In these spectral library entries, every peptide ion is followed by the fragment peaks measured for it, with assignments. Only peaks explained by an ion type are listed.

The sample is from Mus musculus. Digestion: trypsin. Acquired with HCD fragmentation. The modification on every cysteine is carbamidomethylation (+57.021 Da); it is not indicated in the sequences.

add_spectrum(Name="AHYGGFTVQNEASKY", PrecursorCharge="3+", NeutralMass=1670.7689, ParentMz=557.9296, peakList=[(101.071,46,"Q immonium"),(110.071,18,"H immonium"),(120.081,35,"F immonium"),(136.076,30,"Y immonium"),(182.081,22,"y1"),(198.123,11,"int(SK-H2O)"),(209.103,60,"b2"),(216.134,51,"int(SK)"),(226.082,16,"int(NE-H2O)"),(228.134,11,"int(VQ)"),(244.093,21,"int(NE)"),(310.176,35,"y2"),(315.130,14,"int(NEA)"),(358.661,11,"b7-H2O++"),(372.166,28,"b3"),(397.207,28,"y3"),(411.192,12,"y7-H2O++"),(468.245,30,"y4"),(486.209,21,"b5"),(597.288,15,"y5"),(605.283,22,"a6"),(633.277,63,"b6"),(706.330,12,"a7"),(711.330,44,"y6"),(716.315,100,"b7-H2O"),(734.325,75,"b7"),(815.383,23,"b8-H2O"),(821.379,12,"y7-H2O"),(822.362,37,"y7-NH3"),(833.394,18,"b8"),(839.389,27,"y7")])
Estimated probability: 99%

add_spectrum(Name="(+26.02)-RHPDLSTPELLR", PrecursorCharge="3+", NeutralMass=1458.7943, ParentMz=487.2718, peakList=[(110.071,3,"H immonium"),(175.119,17,"y1"),(183.124,6,"b1"),(199.107,7,"int(TP)"),(213.087,13,"int(PD)"),(227.102,10,"int(PE)"),(266.634,72,"b4++"),(288.203,5,"y2"),(303.156,4,"b2-NH3"),(314.194,48,"y5++"),(320.182,25,"b2"),(323.176,13,"b5++"),(340.186,6,"int(PEL)"),(357.687,30,"b6-H2O++"),(366.692,10,"b6++"),(401.286,17,"y3"),(530.329,23,"y4"),(532.262,49,"b4"),(610.354,4,"y5-NH3"),(627.381,100,"y5"),(645.345,18,"b5"),(704.381,6,"a6"),(714.367,21,"b6-H2O"),(728.430,11,"y6"),(732.377,15,"b6"),(805.431,10,"a7"),(815.464,15,"y7"),(833.424,5,"b7"),(928.543,6,"y8")])
Estimated probability: 90%